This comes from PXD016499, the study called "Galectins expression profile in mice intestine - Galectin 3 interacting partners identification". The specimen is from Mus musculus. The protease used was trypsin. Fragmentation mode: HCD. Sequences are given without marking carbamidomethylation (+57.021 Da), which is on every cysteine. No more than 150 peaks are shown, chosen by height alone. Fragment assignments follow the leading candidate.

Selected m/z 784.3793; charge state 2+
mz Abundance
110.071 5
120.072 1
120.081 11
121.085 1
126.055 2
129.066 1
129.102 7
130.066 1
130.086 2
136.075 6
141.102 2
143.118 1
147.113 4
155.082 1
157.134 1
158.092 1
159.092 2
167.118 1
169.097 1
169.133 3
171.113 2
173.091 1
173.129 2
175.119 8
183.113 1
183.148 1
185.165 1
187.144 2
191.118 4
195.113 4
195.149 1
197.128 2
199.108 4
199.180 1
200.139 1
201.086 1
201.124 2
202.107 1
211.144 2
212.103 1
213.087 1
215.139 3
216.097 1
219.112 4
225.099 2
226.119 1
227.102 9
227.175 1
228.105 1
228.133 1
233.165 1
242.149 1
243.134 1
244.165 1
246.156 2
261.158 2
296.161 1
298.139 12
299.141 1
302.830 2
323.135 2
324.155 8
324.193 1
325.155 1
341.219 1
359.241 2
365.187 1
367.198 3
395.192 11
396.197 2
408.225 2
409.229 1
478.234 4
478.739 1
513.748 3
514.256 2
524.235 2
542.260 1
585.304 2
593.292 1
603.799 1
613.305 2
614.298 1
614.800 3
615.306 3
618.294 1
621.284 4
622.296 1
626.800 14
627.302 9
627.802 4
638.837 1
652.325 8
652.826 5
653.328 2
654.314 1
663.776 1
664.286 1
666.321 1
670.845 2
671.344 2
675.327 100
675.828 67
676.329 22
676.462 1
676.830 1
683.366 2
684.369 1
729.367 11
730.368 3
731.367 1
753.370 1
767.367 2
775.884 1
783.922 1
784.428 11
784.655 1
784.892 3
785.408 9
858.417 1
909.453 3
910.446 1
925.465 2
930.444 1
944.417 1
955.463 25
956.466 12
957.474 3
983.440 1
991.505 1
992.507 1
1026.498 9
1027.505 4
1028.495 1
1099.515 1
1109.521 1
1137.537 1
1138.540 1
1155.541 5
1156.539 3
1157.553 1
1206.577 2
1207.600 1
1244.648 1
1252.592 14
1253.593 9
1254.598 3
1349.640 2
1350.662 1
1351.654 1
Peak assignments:
- 120.08: F immonium
- 121.09: F immonium iso1
- 141.10: AP-CO internal
- 158.09: y1-NH3
- 159.09: W immonium
- 167.12: PP-CO internal
- 169.10: AP internal
- 173.09: EA-CO internal
- 175.12: y1
- 191.12: a2
- 195.11: PP internal
- 199.11: PE-CO internal
- 201.09: EA internal
- 219.11: b2
- 227.10: PE internal
- 228.11: PE internal iso1
- 298.14: PEA internal
- 299.14: PEA internal iso1
- 324.16: PPE internal
- 395.19: APPE internal
- 396.20: APPE internal iso1
- 478.23: y8++
- 478.74: y8++ iso1
- 513.75: y9++
- 524.24: PEAPE internal
- 542.26: b5
- 614.30: y5-H2O
- 621.28: PPEAPE internal
- 626.80: y11++
- 627.30: y11++ iso1
- 627.80: y11++ iso2
- 666.32: y12-H2O++
- 675.33: y12++
- 675.83: y12++ iso1
- 676.33: y12++ iso2
- 676.83: y12++ iso3
- 729.37: y6
- 730.37: y6 iso1
- 731.37: y6 iso2
- 955.46: y8
- 956.47: y8 iso1
- 957.47: y8 iso2
- 1026.50: y9
- 1027.51: y9 iso1
- 1137.54: y10-H2O
- 1138.54: y10-H2O iso1
- 1155.54: y10
- 1156.54: y10 iso1
- 1252.59: y11
- 1253.59: y11 iso1
- 1254.60: y11 iso2
- 1349.64: y12
Best hit: FAPPEAPEPWS[Formyl]GVR
Probability: 85%
Elemental formula: C73H102N18O21
Theoretical neutral mass: 1566.7467 Da
Matched intensity: 70%
Bond coverage: 7 of 13
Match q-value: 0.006